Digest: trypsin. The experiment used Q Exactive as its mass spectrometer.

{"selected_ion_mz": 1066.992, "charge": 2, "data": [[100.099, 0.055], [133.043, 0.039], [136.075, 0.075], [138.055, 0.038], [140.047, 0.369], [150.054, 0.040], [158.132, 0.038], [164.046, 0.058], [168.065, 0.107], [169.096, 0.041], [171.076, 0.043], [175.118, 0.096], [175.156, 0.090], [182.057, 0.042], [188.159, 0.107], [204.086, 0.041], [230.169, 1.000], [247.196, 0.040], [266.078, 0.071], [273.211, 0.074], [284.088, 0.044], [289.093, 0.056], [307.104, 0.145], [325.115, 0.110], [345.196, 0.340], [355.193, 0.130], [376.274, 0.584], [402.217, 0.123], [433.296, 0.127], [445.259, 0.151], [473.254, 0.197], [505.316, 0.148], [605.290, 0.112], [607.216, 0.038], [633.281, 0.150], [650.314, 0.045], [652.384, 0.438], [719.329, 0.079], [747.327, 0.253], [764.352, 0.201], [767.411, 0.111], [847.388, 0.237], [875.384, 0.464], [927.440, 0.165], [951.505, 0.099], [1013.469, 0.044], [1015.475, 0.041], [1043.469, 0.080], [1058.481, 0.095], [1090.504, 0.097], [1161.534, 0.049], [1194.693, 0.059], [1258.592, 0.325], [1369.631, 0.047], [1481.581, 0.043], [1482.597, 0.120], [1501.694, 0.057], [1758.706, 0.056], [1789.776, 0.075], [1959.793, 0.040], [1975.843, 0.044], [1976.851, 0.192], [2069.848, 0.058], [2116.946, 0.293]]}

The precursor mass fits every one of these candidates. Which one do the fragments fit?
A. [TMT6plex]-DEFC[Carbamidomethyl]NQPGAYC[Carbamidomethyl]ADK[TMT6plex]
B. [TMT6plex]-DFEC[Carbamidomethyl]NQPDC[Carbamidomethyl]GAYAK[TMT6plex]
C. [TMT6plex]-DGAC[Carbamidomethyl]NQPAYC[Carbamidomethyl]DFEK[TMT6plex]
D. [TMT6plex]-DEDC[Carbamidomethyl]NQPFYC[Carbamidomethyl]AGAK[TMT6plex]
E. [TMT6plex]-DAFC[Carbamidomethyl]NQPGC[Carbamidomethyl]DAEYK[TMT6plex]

Choice C ([TMT6plex]-DGAC[Carbamidomethyl]NQPAYC[Carbamidomethyl]DFEK[TMT6plex]).

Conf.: high, 99%
Peak assignments:
376.274 → y1
505.316 → y2
652.384 → y3
767.411 → y4
927.440 → y5
1090.504 → y6
1161.534 → y7
1258.592 → y8
345.196 → b1
402.217 → b2
473.254 → b3
633.281 → b4
747.327 → b5
875.384 → b6
1043.469 → b8
1481.581 → b11
1369.631 → y9-NH3
445.259 → a3
605.290 → a4
719.329 → a5
847.388 → a6
1015.475 → a8
1058.481 → precursor-NH3^2+
169.096 → internal-PA
289.093 → internal-GAC[Carbamidomethyl]
607.216 → internal-PAYC[Carbamidomethyl]D
133.043 → immonium C(cam)
136.075 → immonium Y
230.169 → intact tag